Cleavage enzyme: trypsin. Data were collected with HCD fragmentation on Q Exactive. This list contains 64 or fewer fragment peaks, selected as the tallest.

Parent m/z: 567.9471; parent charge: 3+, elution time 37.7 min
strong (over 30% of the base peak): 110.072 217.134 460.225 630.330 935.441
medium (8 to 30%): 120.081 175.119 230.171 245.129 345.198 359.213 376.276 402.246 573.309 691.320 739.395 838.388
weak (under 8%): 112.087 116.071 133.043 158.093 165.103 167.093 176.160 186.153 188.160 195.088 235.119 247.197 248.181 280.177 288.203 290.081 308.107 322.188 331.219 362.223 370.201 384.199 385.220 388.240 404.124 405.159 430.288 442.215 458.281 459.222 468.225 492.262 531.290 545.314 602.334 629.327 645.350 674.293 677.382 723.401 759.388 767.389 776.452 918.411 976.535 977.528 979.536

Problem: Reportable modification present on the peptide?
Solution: Yes: a TMT 6/10/11-plex tag on the N-terminus, deamidation on N1 and carbamidomethylation on C8.

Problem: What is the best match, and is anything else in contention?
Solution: (tmt)-N(deam)DLGHPFC(cam)ENLR
Posterior probability: 99%

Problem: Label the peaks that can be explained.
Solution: 110.072 (imm. H); 630.330 (b4); 460.225 (b2); 217.134 (int. PF-CO); 935.441 (y7); 691.320 (y5); 230.171 (tag ion); 838.388 (y6); 573.309 (b3); 175.119 (y1); 739.395 (a5); 345.198 (b1); 402.246 (y3); 120.081 (imm. F); 245.129 (int. PF); 531.290 (y4); 767.389 (b5); 167.093 (int. GH-CO); 404.124 (int. C(cam)EN); 468.225 (y7++); 158.093 (y1-NH3); 384.199 (b5++); 288.203 (y2); 674.293 (y5-NH3); 290.081 (int. C(cam)E); 405.159 (int. PFC(cam)); 385.220 (y3-NH3); 545.314 (a3); 602.334 (a4); 442.215 (b2-H2O); 112.087 (imm. R-NH3); 235.119 (int. HP); 459.222 (y7-H2O++); 308.107 (int. FC(cam)); 918.411 (y7-NH3); 195.088 (int. GH); 133.043 (imm. C(cam))